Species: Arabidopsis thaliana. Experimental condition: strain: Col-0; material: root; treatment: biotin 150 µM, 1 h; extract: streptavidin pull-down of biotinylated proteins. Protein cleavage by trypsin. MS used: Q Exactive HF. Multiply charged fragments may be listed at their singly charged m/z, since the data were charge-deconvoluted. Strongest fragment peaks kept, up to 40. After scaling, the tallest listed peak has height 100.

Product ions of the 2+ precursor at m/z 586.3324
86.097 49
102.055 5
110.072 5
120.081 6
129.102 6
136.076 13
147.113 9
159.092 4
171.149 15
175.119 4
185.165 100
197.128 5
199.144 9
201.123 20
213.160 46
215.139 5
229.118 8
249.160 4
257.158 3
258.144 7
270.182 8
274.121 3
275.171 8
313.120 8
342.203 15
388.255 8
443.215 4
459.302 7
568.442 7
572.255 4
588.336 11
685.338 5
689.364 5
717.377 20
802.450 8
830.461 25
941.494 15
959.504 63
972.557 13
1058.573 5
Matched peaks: no ion series assigned
Candidate: unidentified
Observed mass: 1170.650 Da